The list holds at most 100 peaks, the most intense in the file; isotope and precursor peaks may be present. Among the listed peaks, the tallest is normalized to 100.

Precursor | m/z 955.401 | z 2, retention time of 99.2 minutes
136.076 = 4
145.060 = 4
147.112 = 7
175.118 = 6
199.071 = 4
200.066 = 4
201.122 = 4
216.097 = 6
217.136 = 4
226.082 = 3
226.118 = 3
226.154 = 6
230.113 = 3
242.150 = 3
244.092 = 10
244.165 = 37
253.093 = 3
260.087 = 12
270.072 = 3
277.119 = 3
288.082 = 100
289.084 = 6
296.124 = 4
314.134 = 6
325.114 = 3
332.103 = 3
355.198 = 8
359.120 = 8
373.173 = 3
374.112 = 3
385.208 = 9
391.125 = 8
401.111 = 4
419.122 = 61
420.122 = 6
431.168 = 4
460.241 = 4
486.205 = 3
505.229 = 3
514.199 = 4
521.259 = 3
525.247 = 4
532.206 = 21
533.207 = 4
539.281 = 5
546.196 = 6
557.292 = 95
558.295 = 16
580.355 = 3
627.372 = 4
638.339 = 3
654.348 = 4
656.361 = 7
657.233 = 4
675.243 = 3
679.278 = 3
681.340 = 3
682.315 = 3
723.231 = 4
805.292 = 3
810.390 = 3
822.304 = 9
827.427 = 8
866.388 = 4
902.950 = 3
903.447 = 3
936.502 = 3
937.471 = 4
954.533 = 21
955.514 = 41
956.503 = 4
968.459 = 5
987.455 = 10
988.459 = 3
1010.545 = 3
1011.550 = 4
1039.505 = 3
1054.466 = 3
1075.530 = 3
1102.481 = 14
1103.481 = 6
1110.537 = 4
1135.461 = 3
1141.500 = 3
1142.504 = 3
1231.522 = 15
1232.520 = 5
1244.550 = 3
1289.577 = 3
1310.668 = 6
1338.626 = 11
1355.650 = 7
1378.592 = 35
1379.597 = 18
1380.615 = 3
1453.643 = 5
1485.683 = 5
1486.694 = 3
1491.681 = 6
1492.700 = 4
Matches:
1) [Carbamidomethyl]-DDMIFEDC[Carbamidomethyl]GNVPSEPK: 0.65
2) DD[Carbamidomethyl]MIFEDC[Carbamidomethyl]GNVPSEPK: 0.05
Same sequence; the site is what is uncertain.
Explained peaks (first sequence): a1 at 145.06 | y1 at 147.11 | y2-H2O at 226.15 | y2 at 244.17 | a2 at 260.09 | b2-H2O at 270.07 | int. FE at 277.12 | b2 at 288.08 | b2 13C at 289.08 | int. PSE-H2O at 296.12 | int. PSE at 314.13 | int. C[Carbamidomethyl]GN at 332.10 | y3-H2O at 355.20 | a3 at 391.13 | b3-H2O at 401.11 | b3 at 419.12 | b3 13C at 420.12 | int. C[Carbamidomethyl]GNV at 431.17 | y4 at 460.24 | int. IFED at 505.23 | b4-H2O at 514.20 | b4 at 532.21 | b4 13C at 533.21 | y5-H2O at 539.28 | y5 at 557.29 | y5 13C at 558.30 | y6 at 656.36 | b5 at 679.28 | y8-NH3 at 810.39 | y8 at 827.43 | y9 at 987.46 | y9 13C at 988.46 | y10 at 1102.48 | y10 13C at 1103.48 | y11 at 1231.52 | y11 13C at 1232.52 | y12 at 1378.59 | y12 13C at 1379.60 | y13 at 1491.68

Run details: The sample analysed here came from Mus musculus. Conditions of this sample: genotype: wild type. Enzyme: trypsin. MS2 spectra: HCD, acquired on Q Exactive Plus.